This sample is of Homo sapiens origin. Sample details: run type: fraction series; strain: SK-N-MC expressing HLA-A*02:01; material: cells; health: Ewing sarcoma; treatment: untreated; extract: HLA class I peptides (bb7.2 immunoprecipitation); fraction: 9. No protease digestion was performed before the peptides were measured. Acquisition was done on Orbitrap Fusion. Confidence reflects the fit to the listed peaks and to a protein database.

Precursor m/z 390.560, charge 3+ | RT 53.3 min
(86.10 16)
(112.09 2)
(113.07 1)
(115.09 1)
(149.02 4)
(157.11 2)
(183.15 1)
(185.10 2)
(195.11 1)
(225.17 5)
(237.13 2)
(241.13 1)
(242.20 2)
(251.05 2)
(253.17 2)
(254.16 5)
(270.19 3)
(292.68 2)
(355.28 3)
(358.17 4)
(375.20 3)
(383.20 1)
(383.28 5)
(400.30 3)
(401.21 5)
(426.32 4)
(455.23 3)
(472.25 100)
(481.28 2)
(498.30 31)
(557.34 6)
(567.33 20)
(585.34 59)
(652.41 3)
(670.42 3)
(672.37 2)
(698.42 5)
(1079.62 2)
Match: RLLDSLPREA (99%)
Formula: C50H88N16O16
Calculated mass: 1168.6564 Da
Bonds covered: 6 of 9
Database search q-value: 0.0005
From protein: Lon protease homolog 2, peroxisomal (LONP2, Q86WA8)
Order taken from the database: R1-L2, R8-A10
Annotated peaks: 86.10 (immonium L/I), 112.09 (immonium R-NH3), 242.20 (a2), 253.17 (b2-NH3), 254.16 (PR internal), 270.19 (b2), 355.28 (a3), 358.17 (y3-NH3), 375.20 (y3), 383.20 (PRE internal), 383.28 (b3), 455.23 (y4-NH3), 472.25 (y4), 481.28 (b4-NH3), 498.30 (b4), 557.34 (a5), 567.33 (b5-H2O), 585.34 (b5), 670.42 (a6), 672.37 (y6), 698.42 (b6)